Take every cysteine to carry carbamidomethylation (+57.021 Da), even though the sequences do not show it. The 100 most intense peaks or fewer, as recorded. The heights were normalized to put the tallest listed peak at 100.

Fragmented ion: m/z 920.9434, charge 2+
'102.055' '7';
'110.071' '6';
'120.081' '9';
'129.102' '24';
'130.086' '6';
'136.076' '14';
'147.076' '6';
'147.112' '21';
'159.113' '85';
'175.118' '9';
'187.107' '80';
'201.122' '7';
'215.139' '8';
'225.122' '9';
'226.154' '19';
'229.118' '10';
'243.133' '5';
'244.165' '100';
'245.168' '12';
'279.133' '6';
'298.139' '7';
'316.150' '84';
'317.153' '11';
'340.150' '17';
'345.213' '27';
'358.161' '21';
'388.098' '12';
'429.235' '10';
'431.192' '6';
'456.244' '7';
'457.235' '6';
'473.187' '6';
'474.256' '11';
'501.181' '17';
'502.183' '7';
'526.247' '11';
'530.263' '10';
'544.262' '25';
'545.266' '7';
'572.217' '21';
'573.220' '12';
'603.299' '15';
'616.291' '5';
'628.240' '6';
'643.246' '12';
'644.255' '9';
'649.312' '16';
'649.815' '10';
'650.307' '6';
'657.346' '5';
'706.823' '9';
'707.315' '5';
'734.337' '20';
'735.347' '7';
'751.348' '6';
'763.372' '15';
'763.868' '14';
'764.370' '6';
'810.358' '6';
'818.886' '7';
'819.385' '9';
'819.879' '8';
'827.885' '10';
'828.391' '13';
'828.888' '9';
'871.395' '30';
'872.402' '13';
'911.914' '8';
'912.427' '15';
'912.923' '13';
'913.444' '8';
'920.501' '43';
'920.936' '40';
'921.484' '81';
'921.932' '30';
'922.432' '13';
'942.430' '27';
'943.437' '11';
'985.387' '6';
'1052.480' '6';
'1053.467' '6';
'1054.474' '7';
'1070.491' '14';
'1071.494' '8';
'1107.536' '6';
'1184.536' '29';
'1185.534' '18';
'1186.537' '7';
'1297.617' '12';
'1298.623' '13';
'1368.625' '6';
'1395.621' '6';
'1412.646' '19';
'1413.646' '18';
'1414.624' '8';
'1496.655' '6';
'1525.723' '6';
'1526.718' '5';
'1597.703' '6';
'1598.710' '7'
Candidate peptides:
* SVELDLNQAHMEETPK	99%
Chemical formula: C77H125N21O29S | Calculated mass: 1839.8673 Da | Matched intensity: 75% | Source protein: Maternal embryonic leucine zipper kinase (MELK, Q14680) | Species: Homo sapiens | Observed mass: 1839.872 Da
Ions assigned: 147.11 y1, 244.17 y2, 345.21 y3, 474.26 y4, 603.30 y5, 734.34 y6, 871.40 y7, 942.43 y8, 1070.49 y9, 1184.54 y10, 1297.62 y11, 649.31 y11^2+, 1412.65 y12, 706.82 y12^2+, 1525.72 y13, 763.37 y13^2+, 827.89 y14^2+, 187.11 b2, 316.15 b3, 429.24 b4, 544.26 b5, 657.35 b6, 1107.54 b10, 1496.66 b13, 1597.70 b14, 129.10 y1-18, 130.09 y1-17, 226.15 y2-18, 456.24 y4-18, 457.24 y4-17, 1052.48 y9-18, 1053.47 y9-17, 1395.62 y12-17, 818.89 y14-18^2+, 819.39 y14-17^2+, 298.14 b3-18, 526.25 b5-18, 159.11 a2, 912.43 p-17^2+, 920.94 p^2+, 201.12 internal VE-28, 215.14 internal EL-28, 225.12 internal EL-18, 229.12 internal VE, 243.13 internal EL, 340.15 internal ELD-18, 358.16 internal ELD, 102.06 imm(E), 110.07 imm(H), 245.17 y2 isotope, 317.15 b3 isotope, 545.27 b5 isotope, 649.82 y11^2+ isotope, 735.35 y6 isotope, 763.87 y13^2+ isotope, 764.37 y13^2+ 2nd isotope, 819.88 y14-17^2+ isotope, 828.39 y14^2+ isotope, 828.89 y14^2+ 2nd isotope, 872.40 y7 isotope, 912.92 p-17^2+ isotope, 943.44 y8 isotope, 1054.47 y9-17 isotope, 1071.49 y9 isotope, 1185.53 y10 isotope, 1186.54 y10 2nd isotope, 1298.62 y11 isotope, 1413.65 y12 isotope, 1526.72 y13 isotope, 1598.71 b14 isotope

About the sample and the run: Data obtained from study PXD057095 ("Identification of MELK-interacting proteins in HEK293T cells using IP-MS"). Organism: Homo sapiens. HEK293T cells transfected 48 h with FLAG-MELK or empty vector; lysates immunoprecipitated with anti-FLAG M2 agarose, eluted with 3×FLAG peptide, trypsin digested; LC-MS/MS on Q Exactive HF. Conditions of this sample: strain: HEK293T; material: cell lysate; extract: anti-FLAG immunoprecipitate, 3×FLAG peptide eluate; time: 48 h after transfection. Proteolytic enzyme: trypsin. Note that the data were acquired on Q Exactive HF with HCD fragmentation.